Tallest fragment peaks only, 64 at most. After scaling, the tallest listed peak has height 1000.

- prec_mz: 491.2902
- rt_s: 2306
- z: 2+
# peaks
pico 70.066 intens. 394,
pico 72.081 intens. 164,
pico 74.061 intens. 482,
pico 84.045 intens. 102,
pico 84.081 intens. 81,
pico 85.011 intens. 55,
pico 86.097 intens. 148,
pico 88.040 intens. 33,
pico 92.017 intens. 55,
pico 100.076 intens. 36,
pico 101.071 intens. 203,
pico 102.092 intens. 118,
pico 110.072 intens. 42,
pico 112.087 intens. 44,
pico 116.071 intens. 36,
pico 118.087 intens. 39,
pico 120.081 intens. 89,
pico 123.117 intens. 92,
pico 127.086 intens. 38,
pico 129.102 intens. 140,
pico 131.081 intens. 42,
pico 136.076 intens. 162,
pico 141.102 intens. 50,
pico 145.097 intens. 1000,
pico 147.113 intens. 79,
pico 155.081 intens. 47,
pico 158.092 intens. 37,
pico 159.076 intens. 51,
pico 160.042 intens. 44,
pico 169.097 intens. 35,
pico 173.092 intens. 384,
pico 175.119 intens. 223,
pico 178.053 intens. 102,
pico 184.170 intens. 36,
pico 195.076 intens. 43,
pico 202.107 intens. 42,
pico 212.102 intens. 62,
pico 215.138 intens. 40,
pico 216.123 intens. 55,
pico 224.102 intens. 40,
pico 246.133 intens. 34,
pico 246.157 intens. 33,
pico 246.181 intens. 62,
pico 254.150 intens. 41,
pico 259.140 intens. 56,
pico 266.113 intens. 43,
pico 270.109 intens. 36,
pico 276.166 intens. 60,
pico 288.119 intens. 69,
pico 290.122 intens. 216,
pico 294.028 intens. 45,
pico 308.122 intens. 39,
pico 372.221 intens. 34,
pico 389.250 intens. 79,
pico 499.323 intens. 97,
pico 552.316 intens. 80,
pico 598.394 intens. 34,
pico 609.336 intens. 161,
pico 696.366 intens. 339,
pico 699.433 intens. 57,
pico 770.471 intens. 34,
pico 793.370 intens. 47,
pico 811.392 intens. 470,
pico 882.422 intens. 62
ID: NPATVGPVVK
Est. probability: 90%
Error: +0.4 ppm; Share of listed intensity explained: 25%; Bond coverage: 6 of 9; Order not shown by the fragments: N1-P2, G6-V8
Peaks accounted for: 147.113 = y1 | 246.181 = y2 | 499.323 = y5 | 598.394 = y6 | 699.433 = y7 | 770.471 = y8 | 212.102 = b2 | 129.102 = y1-H2O | 195.076 = b2-NH3 | 266.113 = b3-NH3 | 70.066 = imm P | 72.081 = imm V | 74.061 = imm T | 84.081 = imm K-NH3

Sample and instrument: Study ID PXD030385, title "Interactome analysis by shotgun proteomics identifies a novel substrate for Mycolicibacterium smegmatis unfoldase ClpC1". The sample analysed here came from Mycolicibacterium smegmatis MC2 155. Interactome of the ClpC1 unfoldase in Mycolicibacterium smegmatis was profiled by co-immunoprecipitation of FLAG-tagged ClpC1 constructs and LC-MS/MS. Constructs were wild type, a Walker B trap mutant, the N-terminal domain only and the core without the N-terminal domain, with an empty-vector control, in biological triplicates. Recorded for this sample: strain: MC2155; treatment: anti-FLAG co-immunoprecipitation. Digestion enzyme: trypsin. Which instrument? Q Exactive.